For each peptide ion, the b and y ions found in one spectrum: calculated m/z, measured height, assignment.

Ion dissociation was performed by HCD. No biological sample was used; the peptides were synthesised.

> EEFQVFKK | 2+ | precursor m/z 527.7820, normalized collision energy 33
147.113: 460 y1
259.092: 430 b2
275.208: 579 y2
325.205: 40 y5(2+)
398.739: 310 y6(2+)
406.161: 60 b3
422.276: 809 y3
463.261: 70 y7(2+)
521.345: 829 y4
534.219: 50 b4
633.288: 30 b5
649.403: 450 y5
796.472: 999 y6
925.514: 140 y7

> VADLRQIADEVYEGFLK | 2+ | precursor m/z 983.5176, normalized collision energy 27
147.113: 60 y1
260.197: 80 y2
407.265: 30 y3
464.287: 130 y4
555.325: 20 b5
556.291: 30 b10(2+)
593.329: 50 y5
605.825: 50 b11(2+)
687.357: 30 b12(2+)
751.878: 30 b13(2+)
756.393: 60 y6
780.389: 110 b14(2+)
784.409: 20 y13(2+)
796.468: 30 b7
840.951: 999 y14(2+)
853.923: 30 b15(2+)
855.461: 40 y7
867.505: 30 b8
898.465: 60 y15(2+)
910.465: 20 b16(2+)
933.983: 20 y16(2+)
982.532: 160 b9
984.504: 130 y8
1099.531: 20 y9
1111.574: 60 b10
1170.568: 30 y10
1210.643: 110 b11
1283.652: 10 y11
1373.706: 50 b12
1411.710: 20 y12
1502.749: 130 b13
1559.770: 70 b14
1706.838: 100 b15
1819.922: 70 b16

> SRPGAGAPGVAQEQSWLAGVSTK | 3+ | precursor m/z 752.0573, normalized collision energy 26
147.113: 80 y1
244.140: 180 b2
248.160: 120 y2
299.159: 20 b7(2+)
335.193: 829 y3
347.685: 30 b8(2+)
376.196: 190 b9(2+)
425.730: 400 b10(2+)
434.261: 90 y4
461.249: 420 b11(2+)
469.252: 40 b5
491.282: 609 y5
525.278: 330 b12(2+)
526.273: 80 b6
538.790: 40 y10(2+)
562.320: 709 y6
589.799: 470 b13(2+)
597.310: 809 b7
603.312: 50 y11(2+)
653.829: 250 b14(2+)
667.341: 80 y12(2+)
675.404: 529 y7
697.345: 320 b15(2+)
702.859: 80 y13(2+)
751.385: 370 b9
752.394: 999 y14(2+)
790.384: 170 b16(2+)
829.431: 240 y16(2+)
846.926: 210 b17(2+)
850.453: 799 b10
861.483: 559 y8
882.445: 160 b18(2+)
910.956: 120 b19(2+)
921.490: 579 b11
948.515: 799 y9
960.490: 120 b20(2+)
1004.006: 20 b21(2+)
1006.016: 60 y21(2+)
1049.549: 270 b12
1076.573: 529 y10
1178.591: 180 b13
1205.616: 460 y11
1306.650: 50 b14
1333.675: 160 y12
1393.682: 50 b15
1404.712: 90 y13

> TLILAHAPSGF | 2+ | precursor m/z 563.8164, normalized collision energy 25
166.086: 210 y1
215.139: 989 b2
223.108: 140 y2
310.140: 30 y3
328.223: 230 b3
407.193: 140 y4
441.307: 30 b4
456.751: 250 y9(2+)
478.230: 70 y5
615.289: 80 y6
649.403: 30 b6
686.326: 290 y7
720.440: 150 b7
799.410: 649 y8
904.525: 110 b9
912.494: 999 y9
961.547: 110 b10

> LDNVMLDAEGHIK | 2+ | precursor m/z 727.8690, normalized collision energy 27
147.113: 40 y1
229.118: 100 b2
260.197: 40 y2
343.161: 460 b3
397.256: 30 y3
442.230: 250 b4
454.277: 90 y4
507.258: 40 y9(2+)
573.270: 100 b5
583.320: 70 y5
613.814: 140 y11(2+)
654.357: 140 y6
686.354: 40 b6
769.384: 470 y7
801.381: 30 b7
882.468: 579 y8
1013.508: 999 y9
1112.577: 130 y10
1195.541: 50 b11
1226.620: 40 y11
1308.625: 20 b12
1341.647: 30 y12

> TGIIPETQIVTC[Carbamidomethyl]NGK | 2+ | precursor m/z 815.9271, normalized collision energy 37
147.113: 180 y1
159.076: 260 b2
204.134: 80 y2
272.160: 999 b3
318.177: 170 y3
478.208: 260 y4
579.255: 639 y5
623.808: 50 y11(2+)
678.324: 430 y6
791.408: 200 y7
919.467: 80 y8
1020.514: 240 y9
1149.557: 30 y10
1246.610: 529 y11

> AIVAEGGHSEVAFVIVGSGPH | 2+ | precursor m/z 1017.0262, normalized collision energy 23
156.077: 81 y1
185.128: 95 b2
253.130: 486 y2
284.197: 175 b3
310.151: 297 y3
355.234: 122 b4
397.183: 216 y4
454.204: 999 y5
484.277: 95 b5
553.273: 540 y6
598.320: 95 b7
634.817: 40 b13(2+)
666.357: 621 y7
684.351: 81 b14(2+)
718.370: 189 y14(2+)
735.378: 486 b8
740.893: 95 b15(2+)
746.881: 81 y15(2+)
765.425: 189 y8
775.392: 338 y16(2+)
790.428: 67 b16(2+)
822.410: 175 b9
839.913: 243 y17(2+)
875.431: 540 y18(2+)
912.494: 270 y9
924.966: 540 y19(2+)
951.453: 324 b10
983.531: 419 y10
1050.521: 419 b11
1082.599: 283 y11
1121.559: 216 b12
1211.642: 135 y12
1268.627: 243 b13
1298.674: 351 y13
1367.695: 338 b14
1435.733: 135 y14
1480.779: 216 b15
1492.754: 67 y15
1579.848: 297 b16
1678.818: 81 y17

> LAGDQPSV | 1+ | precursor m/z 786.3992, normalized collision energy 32
185.128: 260 b2
205.118: 260 y2
242.150: 110 b3
302.171: 999 y3
357.177: 370 b4
430.230: 50 y4
485.235: 310 b5
582.288: 30 b6
602.278: 10 y6
669.320: 20 b7
673.315: 20 y7

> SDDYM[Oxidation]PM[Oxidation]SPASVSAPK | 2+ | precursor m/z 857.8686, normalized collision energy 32
147.113: 30 y1
203.066: 50 b2
244.166: 340 y2
315.203: 70 y3
318.093: 500 b3
402.235: 150 y4
481.157: 290 b4
501.303: 50 y5
544.276: 310 y11(2+)
588.335: 60 y6
617.794: 80 y12(2+)
628.192: 190 b5
659.372: 10 y7
756.425: 250 y8
843.457: 200 y9
990.492: 40 y10
1087.545: 999 y11
1234.581: 30 y12

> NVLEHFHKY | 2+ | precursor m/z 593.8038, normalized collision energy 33
214.119: 518 b2
310.176: 313 y2
327.203: 180 b3
447.235: 361 y3
487.248: 241 y7(2+)
503.267: 289 b8(2+)
536.782: 180 y8(2+)
593.304: 96 b5
594.303: 120 y4
731.362: 313 y5
740.373: 120 b6
860.405: 265 y6
973.489: 999 y7

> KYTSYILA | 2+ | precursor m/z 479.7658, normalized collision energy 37
203.139: 999 y2
292.166: 280 b2
393.213: 210 b3
479.286: 370 y4
480.245: 160 b4
643.309: 949 b5
756.393: 559 b6

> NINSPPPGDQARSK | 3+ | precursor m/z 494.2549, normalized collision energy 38
147.113: 40 y1
228.134: 190 b2
342.177: 40 b3
390.246: 20 y3
429.209: 30 b4
429.725: 350 y8(2+)
461.283: 40 y4
478.251: 999 y9(2+)
526.778: 589 y10(2+)
570.294: 20 y11(2+)
589.342: 210 y5
623.315: 10 b6
704.369: 40 y6
761.390: 140 y7
858.443: 629 y8
955.496: 589 y9
1052.548: 100 y10

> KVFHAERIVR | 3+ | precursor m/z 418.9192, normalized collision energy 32
175.119: 140 y1
272.190: 20 y4(2+)
274.187: 10 y2
356.692: 20 b6(2+)
372.230: 60 y6(2+)
375.239: 30 b3
387.271: 20 y3
440.759: 230 y7(2+)
514.293: 999 y8(2+)
543.373: 20 y4
563.828: 799 y9(2+)
743.452: 20 y6